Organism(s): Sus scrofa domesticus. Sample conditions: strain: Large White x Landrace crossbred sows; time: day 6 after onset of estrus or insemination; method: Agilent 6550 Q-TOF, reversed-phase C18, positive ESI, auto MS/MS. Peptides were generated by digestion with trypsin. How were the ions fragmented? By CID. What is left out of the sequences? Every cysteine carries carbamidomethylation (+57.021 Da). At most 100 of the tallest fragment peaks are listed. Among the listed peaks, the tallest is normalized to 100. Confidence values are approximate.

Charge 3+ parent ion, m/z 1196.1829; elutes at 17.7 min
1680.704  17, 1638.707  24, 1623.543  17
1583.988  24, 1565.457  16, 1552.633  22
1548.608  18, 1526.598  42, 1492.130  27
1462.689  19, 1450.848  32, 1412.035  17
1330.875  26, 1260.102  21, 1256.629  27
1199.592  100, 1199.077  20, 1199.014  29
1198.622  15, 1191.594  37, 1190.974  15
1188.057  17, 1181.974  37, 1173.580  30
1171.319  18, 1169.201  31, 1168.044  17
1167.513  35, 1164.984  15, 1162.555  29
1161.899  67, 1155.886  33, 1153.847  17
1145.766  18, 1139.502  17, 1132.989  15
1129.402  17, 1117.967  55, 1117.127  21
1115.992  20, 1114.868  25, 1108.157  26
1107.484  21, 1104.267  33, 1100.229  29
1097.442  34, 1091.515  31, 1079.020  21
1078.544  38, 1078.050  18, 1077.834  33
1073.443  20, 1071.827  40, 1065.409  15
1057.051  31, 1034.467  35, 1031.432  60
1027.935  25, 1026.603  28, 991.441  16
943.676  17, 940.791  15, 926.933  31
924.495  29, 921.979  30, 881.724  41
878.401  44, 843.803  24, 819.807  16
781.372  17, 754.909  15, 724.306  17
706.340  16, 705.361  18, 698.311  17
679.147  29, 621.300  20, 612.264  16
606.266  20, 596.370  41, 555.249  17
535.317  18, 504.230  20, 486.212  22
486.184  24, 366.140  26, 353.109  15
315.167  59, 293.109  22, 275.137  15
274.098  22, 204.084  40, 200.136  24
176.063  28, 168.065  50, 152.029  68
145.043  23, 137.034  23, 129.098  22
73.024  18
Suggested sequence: KADYQVVDDEIEADLEENDASEDDIDDGFRR
Reliability: toss-up, 60%
Alternatives: something else, toss-up, 40%
Precursor neutral mass: 3585.527 Da
Fragment matches: 535.317 -> y4, 698.311 -> y12(2+), 200.136 -> b2, 315.167 -> b3, 705.361 -> b6, 1034.467 -> b9